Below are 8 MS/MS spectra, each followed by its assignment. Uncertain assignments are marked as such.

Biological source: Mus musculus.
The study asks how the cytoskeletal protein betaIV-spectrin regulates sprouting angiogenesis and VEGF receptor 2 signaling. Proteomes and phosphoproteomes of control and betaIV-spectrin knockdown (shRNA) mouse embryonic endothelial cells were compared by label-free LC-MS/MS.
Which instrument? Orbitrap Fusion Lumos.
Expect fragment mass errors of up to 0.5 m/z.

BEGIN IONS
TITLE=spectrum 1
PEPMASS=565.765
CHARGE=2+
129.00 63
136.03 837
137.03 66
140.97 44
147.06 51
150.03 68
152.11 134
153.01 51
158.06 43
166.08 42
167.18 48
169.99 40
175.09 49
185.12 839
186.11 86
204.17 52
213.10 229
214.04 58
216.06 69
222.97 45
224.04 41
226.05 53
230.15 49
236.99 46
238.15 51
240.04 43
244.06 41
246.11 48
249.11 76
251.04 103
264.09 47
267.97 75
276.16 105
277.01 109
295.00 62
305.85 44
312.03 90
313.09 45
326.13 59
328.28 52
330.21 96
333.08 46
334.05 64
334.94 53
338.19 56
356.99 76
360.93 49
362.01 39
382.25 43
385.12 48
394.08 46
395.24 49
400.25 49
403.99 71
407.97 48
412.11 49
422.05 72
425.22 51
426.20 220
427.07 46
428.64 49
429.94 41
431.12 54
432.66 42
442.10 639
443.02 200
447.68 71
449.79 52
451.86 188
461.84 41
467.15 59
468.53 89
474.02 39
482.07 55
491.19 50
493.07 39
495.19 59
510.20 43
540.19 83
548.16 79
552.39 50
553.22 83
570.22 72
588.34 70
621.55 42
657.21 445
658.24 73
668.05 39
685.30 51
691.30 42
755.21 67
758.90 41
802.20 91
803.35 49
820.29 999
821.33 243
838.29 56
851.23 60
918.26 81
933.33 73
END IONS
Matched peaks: 175.09 = y1 +R | 276.16 = y2 +T | 540.19 = y4 +PS(+79.97) | 755.21 = y6 +SQ | 918.26 = y7 +Y | 213.10 = b2 +VI | 158.06 = y1-NH3 | 442.10 = y4-H3PO4 | 570.22 = y5-H3PO4 | 657.21 = y6-H3PO4 | 820.29 = y7-H3PO4 | 838.29 = b7-NH3 | 185.12 = a2 | 136.03 = imm. Y | 658.24 = y6-H3PO4 13C | 821.33 = y7-H3PO4 13C
Leading candidate: VIYSQPS(+79.97)TR (80%) / VIYSQPST(+79.97)R (10%)
The fragments leave the site open.
Protein's organism: Mus musculus

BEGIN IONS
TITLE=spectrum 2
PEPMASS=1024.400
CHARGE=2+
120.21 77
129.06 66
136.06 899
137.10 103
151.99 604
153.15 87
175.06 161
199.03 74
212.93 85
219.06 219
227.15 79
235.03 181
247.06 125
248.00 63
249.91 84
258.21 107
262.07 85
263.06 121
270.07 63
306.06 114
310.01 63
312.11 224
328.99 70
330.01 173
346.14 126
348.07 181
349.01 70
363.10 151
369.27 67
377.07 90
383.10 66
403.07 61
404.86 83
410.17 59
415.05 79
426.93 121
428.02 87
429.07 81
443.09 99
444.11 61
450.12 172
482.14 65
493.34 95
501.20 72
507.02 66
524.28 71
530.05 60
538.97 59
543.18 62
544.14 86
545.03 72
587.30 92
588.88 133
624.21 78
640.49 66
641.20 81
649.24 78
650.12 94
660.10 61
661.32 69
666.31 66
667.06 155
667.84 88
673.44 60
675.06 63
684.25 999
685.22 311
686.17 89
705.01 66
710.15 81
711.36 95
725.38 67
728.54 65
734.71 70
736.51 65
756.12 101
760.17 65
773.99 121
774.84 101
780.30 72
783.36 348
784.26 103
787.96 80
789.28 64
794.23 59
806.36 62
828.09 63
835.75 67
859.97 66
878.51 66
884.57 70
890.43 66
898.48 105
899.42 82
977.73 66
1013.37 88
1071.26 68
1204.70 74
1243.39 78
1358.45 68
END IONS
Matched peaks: 175.06 = y1 +R | 262.07 = y2 +S | 363.10 = y3 +T | 450.12 = y4 +S | 587.30 = y5 +H | 684.25 = y6 +P | 783.36 = y7 +V | 898.48 = y8 +D | 1013.37 = y9 +D | 1243.39 = y11 +DD | 1358.45 = y12 +D | 247.06 = b2 +VF | 346.14 = y3-NH3 | 666.31 = y6-H2O | 377.07 = b3-NH3 | 794.23 = b14-H3PO4^2 | 219.06 = a2 | 685.22 = y6 13C | 784.26 = y7 13C
Leading candidate: VFFDT(+79.97)DDDDDVPHSTSR (99%)
Calculated monoisotopic mass: 2046.7844 Da
Protein's organism: Mus musculus

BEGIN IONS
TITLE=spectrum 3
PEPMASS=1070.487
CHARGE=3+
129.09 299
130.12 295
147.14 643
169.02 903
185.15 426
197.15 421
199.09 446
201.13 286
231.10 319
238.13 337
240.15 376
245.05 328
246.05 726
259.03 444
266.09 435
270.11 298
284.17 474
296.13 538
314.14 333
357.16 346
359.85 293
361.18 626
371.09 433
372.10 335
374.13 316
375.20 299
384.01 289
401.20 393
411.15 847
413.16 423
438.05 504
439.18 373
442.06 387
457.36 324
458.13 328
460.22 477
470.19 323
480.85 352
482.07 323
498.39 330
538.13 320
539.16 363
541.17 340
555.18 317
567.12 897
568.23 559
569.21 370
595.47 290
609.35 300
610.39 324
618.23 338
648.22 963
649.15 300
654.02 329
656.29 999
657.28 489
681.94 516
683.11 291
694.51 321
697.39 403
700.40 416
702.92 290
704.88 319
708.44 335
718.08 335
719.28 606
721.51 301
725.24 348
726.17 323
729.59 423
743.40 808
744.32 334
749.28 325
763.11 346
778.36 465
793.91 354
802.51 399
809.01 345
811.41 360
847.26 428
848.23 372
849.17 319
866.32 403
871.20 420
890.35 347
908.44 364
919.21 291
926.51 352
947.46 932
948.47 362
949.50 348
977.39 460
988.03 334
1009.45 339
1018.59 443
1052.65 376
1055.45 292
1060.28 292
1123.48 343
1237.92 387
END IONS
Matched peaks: none made
Leading candidate: no reliable match

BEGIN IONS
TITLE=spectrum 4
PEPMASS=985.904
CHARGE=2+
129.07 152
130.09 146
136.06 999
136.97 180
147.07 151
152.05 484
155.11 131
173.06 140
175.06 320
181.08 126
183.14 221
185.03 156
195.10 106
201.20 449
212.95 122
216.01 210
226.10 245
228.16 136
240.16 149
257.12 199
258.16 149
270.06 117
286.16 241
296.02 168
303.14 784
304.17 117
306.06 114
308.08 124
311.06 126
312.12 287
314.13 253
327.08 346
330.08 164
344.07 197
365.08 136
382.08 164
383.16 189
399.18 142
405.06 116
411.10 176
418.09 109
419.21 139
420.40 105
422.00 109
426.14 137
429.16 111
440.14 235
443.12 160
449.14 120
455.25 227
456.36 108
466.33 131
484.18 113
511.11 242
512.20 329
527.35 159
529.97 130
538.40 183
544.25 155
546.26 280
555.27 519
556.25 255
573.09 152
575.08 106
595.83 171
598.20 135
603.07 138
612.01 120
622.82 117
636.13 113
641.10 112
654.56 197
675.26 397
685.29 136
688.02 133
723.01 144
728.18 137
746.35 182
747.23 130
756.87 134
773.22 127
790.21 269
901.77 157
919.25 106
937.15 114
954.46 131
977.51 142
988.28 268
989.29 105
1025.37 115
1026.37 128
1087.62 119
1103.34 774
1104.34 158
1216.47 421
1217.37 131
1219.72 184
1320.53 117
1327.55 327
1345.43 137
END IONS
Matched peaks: 175.06 = y1 +R | 303.14 = y2 +Q | 418.09 = y3 +D | 546.26 = y4 +Q | 675.26 = y5 +E | 790.21 = y6 +D | 919.25 = y7 +E | 201.20 = b2 +EA | 314.13 = b3 +L | 988.28 = y8-H3PO4 | 1103.34 = y9-H3PO4 | 1216.47 = y10-H3PO4 | 383.16 = b4-H2O | 512.20 = b5-NH3 | 954.46 = b9-H3PO4 | 1327.55 = b12-H3PO4 | 173.06 = a2 | 286.16 = a3 or y2-NH3 | 989.29 = y8-H3PO4 13C | 1104.34 = y9-H3PO4 13C | 1217.37 = y10-H3PO4 13C
Leading candidate: EALSQQLDS(+79.97)EDEQDQR (98%)
Calculated monoisotopic mass: 1969.7902 Da
Protein's organism: Mus musculus

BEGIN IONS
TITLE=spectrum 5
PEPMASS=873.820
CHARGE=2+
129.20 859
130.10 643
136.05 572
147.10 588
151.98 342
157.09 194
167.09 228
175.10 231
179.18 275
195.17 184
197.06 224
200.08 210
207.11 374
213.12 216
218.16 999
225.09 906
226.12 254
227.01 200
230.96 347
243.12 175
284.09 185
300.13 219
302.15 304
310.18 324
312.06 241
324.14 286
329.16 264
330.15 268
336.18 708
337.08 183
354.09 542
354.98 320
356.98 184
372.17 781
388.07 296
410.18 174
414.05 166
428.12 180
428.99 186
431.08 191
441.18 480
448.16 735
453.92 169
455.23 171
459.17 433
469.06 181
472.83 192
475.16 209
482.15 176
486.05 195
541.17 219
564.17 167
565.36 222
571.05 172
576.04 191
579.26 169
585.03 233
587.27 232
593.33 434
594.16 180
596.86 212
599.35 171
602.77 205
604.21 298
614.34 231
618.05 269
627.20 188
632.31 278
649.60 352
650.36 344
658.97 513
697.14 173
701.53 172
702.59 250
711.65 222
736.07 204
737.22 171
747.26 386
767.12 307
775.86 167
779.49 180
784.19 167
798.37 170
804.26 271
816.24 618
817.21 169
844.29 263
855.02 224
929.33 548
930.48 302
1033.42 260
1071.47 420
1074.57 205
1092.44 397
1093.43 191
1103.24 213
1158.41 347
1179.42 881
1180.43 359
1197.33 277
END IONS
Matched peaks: 147.10 = y1 +K | 218.16 = y2 +A | 448.16 = y4 +TE | 372.17 = b3 +FSH | 200.08 = y2-H2O | 329.16 = y3-H2O | 330.15 = y3-NH3 | 632.31 = y6-H2O | 354.09 = b3-H2O | 441.18 = b4-H3PO4 | 604.21 = b5-H3PO4 | 207.11 = a2 | 136.05 = imm. Y
Leading candidate: FSHS(+79.97)YLS(+79.97)DSDTEAK (35%) / FSHSYLS(+79.97)DS(+79.97)DTEAK (30%) / FSHSY(+79.97)LS(+79.97)DSDTEAK (10%) / FSHS(+79.97)YLSDS(+79.97)DTEAK (10%)
The fragments leave the site open.
Protein's organism: Mus musculus

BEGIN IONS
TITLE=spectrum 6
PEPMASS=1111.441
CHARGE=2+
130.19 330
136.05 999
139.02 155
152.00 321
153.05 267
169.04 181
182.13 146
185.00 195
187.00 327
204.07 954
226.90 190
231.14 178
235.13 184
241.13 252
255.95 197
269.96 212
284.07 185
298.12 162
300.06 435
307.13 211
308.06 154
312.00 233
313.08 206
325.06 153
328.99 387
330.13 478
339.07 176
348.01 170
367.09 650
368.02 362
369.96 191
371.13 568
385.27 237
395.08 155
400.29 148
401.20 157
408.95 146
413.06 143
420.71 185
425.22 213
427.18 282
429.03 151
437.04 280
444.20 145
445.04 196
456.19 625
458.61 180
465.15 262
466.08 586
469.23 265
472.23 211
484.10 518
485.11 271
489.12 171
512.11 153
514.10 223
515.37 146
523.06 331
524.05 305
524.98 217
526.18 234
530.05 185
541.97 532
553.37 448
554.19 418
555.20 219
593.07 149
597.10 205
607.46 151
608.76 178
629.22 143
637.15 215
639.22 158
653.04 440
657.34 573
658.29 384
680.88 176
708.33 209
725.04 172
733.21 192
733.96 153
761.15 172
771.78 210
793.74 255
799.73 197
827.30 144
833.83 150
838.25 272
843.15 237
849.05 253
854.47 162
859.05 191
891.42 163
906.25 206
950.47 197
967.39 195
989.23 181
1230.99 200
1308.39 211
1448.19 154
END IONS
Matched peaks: 204.07 = y2 +GK | 367.09 = y3 +Y | 466.08 = y4 +V | 553.37 = y5 +S | 838.25 = y8 +ADV | 967.39 = y9 +E | 541.97 = y10^2 +D | 1308.39 = y12 +PE | 187.00 = b2 +AD | 950.47 = y9-NH3 | 169.04 = b2-H2O | 255.95 = b3-H2O | 371.13 = b4-H2O | 484.10 = b5-H2O | 136.05 = imm. Y
Leading candidate: ADSDLEDS(+79.97)PEDEADVSVYGK with an M+1 precursor (50%) / ADS(+79.97)DLEDSPEDEADVSVYGK with an M+1 precursor (35%)
The fragments leave the site open.
Protein's organism: Mus musculus

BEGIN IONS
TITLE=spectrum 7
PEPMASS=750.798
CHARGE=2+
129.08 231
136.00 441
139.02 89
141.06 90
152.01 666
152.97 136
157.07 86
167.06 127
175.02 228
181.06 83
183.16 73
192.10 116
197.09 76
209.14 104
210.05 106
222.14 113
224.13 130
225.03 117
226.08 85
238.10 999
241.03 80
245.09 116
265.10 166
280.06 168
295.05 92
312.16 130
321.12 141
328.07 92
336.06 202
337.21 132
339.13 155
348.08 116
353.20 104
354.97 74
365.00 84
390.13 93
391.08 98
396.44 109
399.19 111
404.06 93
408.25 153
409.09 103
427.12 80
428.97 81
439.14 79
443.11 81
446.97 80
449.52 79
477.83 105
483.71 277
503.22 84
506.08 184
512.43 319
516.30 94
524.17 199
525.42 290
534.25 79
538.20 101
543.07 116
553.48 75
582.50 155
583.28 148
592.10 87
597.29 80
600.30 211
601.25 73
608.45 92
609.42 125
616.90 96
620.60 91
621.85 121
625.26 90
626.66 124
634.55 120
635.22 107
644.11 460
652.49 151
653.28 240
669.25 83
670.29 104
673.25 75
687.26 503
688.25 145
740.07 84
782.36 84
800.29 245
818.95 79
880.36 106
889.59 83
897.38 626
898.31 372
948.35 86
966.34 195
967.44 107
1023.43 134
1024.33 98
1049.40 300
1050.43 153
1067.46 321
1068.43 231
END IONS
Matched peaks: 175.02 = y1 +R | 312.16 = y2 +H | 399.19 = y3 +S | 600.30 = y5 +SN | 687.26 = y6 +S | 800.29 = y7 +I | 897.38 = y8 +P | 449.52 = y8^2 | 265.10 = b2 +S(+79.97)P | 336.06 = b3 +A | 157.07 = y1-H2O | 966.34 = y9-H3PO4 | 1067.46 = y10-H3PO4 | 534.25 = y10-H3PO4^2 | 167.06 = b2-H3PO4 | 238.10 = b3-H3PO4 | 339.13 = b4-H3PO4 | 506.08 = b5-H3PO4 | 673.25 = a6 | 601.25 = y5 13C | 688.25 = y6 13C | 898.31 = y8 13C | 967.44 = y9-H3PO4 13C | 1068.43 = y10-H3PO4 13C
Leading candidate: S(+79.97)PATS(+79.97)PISSNSHR (99%)
Calculated monoisotopic mass: 1499.5807 Da
Protein's organism: Mus musculus

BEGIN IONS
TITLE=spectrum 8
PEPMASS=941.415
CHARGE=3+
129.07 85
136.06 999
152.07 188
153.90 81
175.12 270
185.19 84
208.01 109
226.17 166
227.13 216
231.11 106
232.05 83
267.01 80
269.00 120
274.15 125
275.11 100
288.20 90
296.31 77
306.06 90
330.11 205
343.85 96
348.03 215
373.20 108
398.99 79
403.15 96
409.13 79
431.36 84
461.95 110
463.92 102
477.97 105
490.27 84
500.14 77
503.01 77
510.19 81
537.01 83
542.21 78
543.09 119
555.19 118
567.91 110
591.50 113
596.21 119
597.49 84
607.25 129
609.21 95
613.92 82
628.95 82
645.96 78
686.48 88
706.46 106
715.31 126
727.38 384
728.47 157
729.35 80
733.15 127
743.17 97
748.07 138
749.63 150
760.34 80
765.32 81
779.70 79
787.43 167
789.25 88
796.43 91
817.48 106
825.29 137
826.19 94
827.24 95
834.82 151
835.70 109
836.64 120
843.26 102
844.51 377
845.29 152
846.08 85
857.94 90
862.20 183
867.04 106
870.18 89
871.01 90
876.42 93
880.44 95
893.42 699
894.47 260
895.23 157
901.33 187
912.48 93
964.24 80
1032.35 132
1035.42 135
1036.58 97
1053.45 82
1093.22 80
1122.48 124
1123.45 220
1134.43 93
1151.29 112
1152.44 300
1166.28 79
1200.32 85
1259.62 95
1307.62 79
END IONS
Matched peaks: none made
Leading candidate: unidentified